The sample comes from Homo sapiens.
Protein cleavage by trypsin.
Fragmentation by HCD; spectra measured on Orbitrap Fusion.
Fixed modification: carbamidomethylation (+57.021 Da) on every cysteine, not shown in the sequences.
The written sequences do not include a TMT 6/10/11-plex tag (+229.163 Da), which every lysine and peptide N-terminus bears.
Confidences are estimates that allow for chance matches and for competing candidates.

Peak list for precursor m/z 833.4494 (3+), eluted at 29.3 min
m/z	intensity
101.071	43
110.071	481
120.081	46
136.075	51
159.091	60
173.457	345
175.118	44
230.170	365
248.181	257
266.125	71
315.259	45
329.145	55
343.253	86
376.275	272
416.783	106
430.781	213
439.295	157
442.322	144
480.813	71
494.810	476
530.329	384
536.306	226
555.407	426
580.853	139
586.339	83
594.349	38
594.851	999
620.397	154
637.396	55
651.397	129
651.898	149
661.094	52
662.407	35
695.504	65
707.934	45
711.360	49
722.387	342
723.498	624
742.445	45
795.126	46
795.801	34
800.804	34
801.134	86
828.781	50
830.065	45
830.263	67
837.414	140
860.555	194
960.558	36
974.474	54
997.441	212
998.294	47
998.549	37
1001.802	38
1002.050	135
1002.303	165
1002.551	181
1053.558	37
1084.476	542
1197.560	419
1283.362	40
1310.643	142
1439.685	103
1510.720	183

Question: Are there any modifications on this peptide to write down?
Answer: No modifications to list.

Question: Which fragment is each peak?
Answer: 101.07 [immonium Q], 110.07 [immonium H], 159.09 [immonium W], 230.17 [cleaved tag], 266.13 [int. HQ], 315.26 [a1], 329.15 [int. QAE], 343.25 [b1], 376.28 [y1], 430.78 [b6 2+], 442.32 [b2], 494.81 [b7 2+], 530.33 [b8 2+], 536.31 [y2], 555.41 [b3], 586.34 [b9-NH3 2+], 594.85 [b9 2+], 651.40 [b10 2+], 651.90 [b10 2+ M+1], 695.50 [a5], 707.93 [b11 2+], 722.39 [y3], 723.50 [b5], 742.45 [b12-H2O 2+], 837.41 [y4], 860.56 [b6], 997.44 [y5], 1084.48 [y6], 1197.56 [y7], 1310.64 [y8], 1439.69 [y9], 1510.72 [y10]

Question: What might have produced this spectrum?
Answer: IVIPAHQAEILSCDWCK [confident]

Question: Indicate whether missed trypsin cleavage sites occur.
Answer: Zero.

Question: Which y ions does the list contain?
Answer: y1, y2, y3, y4, y5, y6, y7, y8, y9 and y10.